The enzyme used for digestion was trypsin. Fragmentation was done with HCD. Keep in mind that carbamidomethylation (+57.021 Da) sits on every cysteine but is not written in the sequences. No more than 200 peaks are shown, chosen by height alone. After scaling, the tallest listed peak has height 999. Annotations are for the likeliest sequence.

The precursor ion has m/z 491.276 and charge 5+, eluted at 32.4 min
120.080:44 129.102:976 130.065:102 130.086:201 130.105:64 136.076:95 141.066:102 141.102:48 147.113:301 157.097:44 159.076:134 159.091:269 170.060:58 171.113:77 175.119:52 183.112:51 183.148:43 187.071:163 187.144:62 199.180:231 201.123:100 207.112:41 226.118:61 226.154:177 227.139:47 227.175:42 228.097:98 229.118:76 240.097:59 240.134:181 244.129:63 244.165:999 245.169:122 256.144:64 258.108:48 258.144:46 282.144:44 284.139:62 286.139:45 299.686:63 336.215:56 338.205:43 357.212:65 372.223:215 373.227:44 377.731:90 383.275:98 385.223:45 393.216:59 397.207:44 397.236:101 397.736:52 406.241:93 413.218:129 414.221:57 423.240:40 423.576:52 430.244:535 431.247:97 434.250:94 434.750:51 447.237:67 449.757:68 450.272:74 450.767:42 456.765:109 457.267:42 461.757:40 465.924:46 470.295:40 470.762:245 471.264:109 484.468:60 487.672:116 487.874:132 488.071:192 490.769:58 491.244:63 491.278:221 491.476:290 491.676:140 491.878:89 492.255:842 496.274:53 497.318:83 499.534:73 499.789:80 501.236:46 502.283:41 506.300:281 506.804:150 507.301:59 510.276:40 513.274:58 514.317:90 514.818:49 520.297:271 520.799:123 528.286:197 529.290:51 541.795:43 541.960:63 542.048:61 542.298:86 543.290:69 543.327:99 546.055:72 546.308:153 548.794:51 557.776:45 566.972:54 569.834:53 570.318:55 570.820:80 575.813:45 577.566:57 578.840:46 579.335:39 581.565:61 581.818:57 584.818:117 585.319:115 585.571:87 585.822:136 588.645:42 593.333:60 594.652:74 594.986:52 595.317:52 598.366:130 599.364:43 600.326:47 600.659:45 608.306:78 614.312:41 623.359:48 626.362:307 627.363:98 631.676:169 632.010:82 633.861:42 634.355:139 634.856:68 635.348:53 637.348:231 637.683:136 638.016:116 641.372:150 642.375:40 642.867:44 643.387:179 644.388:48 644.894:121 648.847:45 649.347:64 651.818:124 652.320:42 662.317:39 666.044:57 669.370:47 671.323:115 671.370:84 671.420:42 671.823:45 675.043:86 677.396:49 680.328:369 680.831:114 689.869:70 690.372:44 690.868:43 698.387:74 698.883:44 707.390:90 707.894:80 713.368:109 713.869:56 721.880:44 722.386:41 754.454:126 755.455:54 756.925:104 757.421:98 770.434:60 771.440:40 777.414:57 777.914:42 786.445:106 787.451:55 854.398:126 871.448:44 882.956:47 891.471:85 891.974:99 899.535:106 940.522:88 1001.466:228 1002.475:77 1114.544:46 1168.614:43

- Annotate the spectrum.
  - y(1) +K, 147.113
- y(2) +P, 244.165
- y(3) +W, 430.244
- y(4) +I, 543.327
- y(5) +K, 671.420
- y(5)^2+, 336.215
- y(6) +D, 786.445
- y(7) +L, 899.535
- y(7)^2+, 450.272
- y(8)^2+ +K, 514.317
- y(9)^2+ +E, 578.840
- y(10)^2+ +Q, 642.867
- y(11)^2+ +E, 707.390
- y(12)^2+ +V, 756.925
- y(14)^3+ +GE, 566.972
- b(2) +LI, 227.175
- b(3) +R, 383.275
- b(4) +N, 497.318
- b(5) +E, 626.362
- b(6) +K, 754.454
- b(6)^2+, 377.731
- b(7)^2+ +G, 406.241
- b(8) +E, 940.522
- b(8)^2+, 470.762
- b(9)^2+ +V, 520.297
- b(10)^2+ +E, 584.818
- b(11)^2+ +Q, 648.847
- b(12)^2+ +E, 713.368
- b(13)^2+ +K, 777.414
- b(15)^2+ +LD, 891.471
- b(15)^3+, 594.652
- b(16)^3+ +K, 637.348
- b(17)^3+ +I, 675.043
- y(1)-H2O, 129.102
- y(1)-NH3, 130.086
- y(2)-H2O, 226.154
- y(2)-NH3, 227.139
- y(3)-NH3, 413.218
- y(3)-NH3^2+, 207.112
- y(9)-H2O^2+, 569.834
- y(10)-H2O^2+, 633.861
- y(10)-NH3^2+, 634.355
- y(11)-H2O^2+, 698.387
- b(7)-H2O^2+, 397.236
- b(8)-H2O^2+, 461.757
- b(10)-H2O^2+, 575.813
- b(15)-NH3^2+, 882.956
- a(2), 199.180
- a(5), 598.366
- prec-H2O^5+, 487.672
- prec-NH3^5+, 487.874
- prec^5+, 491.278
- GE-CO internal, 159.076
- GE internal, 187.071
- EV-CO internal, 201.123
- EV internal, 229.118
- EQ-H2O internal, 240.097
- EK-H2O internal, 240.134
- DK internal, 244.129
- WP-CO internal, 256.144
- EQ internal, 258.108
- EK internal, 258.144
- WP internal, 284.139
- GEV internal, 286.139
- KLD internal, 357.212
- LDKI internal, 470.295
- IRNE internal, 513.274
- RNEK internal, 528.286
- DKIW internal, 543.290
- imm. W, 159.091
- y(1)-H2O 13C, 130.105
- y(2) 13C, 245.169
- b(7)-H2O^2+ 13C, 397.736
- y(3)-NH3 13C, 414.221
- y(3) 13C, 431.247
- b(8)^2+ 13C, 471.264
- prec-NH3^5+ 13C, 488.071
- prec^5+ 13C, 491.476
- prec^5+ 13C2, 491.676
- prec^5+ 13C3, 491.878
- y(8)^2+ 13C, 514.818
- b(9)^2+ 13C, 520.799
- RNEK internal 13C, 529.290
- b(10)^2+ 13C, 585.319
- b(10)^2+ 13C2, 585.822
- b(15)^3+ 13C, 594.986
- b(15)^3+ 13C2, 595.317
- a(5) 13C, 599.364
- b(5) 13C, 627.363
- y(10)-NH3^2+ 13C, 634.856
- b(16)^3+ 13C, 637.683
- b(16)^3+ 13C2, 638.016
- b(11)^2+ 13C, 649.347
- y(11)-H2O^2+ 13C, 698.883
- y(11)^2+ 13C, 707.894
- b(12)^2+ 13C, 713.869
- b(6) 13C, 755.455
- y(12)^2+ 13C, 757.421
- b(13)^2+ 13C, 777.914
- y(6) 13C, 787.451
- b(15)^2+ 13C, 891.974

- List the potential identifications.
  LIRNEKGEVEQEKLDKIWPK
Chance of being right: 99%

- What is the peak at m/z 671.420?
  m/z: 671.420 | Ion: y(5) | Description: the last 5 residues (KIWPK), charge 1+